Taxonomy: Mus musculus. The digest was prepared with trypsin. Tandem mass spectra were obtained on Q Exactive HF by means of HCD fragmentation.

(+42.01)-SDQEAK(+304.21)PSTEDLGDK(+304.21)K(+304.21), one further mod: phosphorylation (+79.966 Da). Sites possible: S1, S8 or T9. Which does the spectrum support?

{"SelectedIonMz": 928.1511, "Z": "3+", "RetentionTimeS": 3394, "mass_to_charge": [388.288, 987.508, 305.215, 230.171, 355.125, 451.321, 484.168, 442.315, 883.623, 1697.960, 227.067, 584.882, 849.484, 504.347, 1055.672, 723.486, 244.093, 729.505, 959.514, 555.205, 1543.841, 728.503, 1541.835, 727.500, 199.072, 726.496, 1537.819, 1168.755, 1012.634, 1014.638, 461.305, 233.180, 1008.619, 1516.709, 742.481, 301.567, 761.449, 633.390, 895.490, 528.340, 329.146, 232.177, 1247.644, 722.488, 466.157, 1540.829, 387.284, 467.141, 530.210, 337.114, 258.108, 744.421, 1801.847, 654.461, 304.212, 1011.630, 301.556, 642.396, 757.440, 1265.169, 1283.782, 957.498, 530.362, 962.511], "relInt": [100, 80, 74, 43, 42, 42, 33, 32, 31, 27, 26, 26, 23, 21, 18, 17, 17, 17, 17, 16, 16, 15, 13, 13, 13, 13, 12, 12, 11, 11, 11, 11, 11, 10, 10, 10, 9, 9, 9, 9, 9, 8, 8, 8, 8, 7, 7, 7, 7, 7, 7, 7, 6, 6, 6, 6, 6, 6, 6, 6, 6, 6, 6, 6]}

(+42.01)-S(+79.97)DQEAK(+304.21)PSTEDLGDK(+304.21)K(+304.21), with S1 as the site. Evidence: y10++ at 849.484 and y10 at 1697.960. Fits S1. Does not fit S8. Fits S1, not T9: y8++ at 757.440, y10++ at 849.484 and y10 at 1697.960.

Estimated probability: 99%
Peak labels: b2-H3PO4 = 227.067 | DQ internal = 244.093 | QE internal = 258.108 | intact tag = 305.215 | QEA internal = 329.146 | b3-H3PO4 = 355.125 | y2++ = 442.315 | y1 = 451.321 | b4-H3PO4 = 484.168 | AK(+304.21) internal = 504.347 | y4++ = 528.340 | PSTED internal = 530.210 | K(+304.21)P internal = 530.362 | b5-H3PO4 = 555.205 | y5++ = 584.882 | y6-H2O++ = 633.390 | y6++ = 642.396 | y8++ = 757.440 | QEAK(+304.21) internal = 761.449 | y10++ = 849.484 | y2 = 883.623 | precursor-H3PO4+++ = 895.490 | b6-H3PO4 = 987.508 | y4 = 1055.672 | y5 = 1168.755 | y6 = 1283.782 | b11-H3PO4 = 1516.709 | y10 = 1697.960 | b14-H3PO4 = 1801.847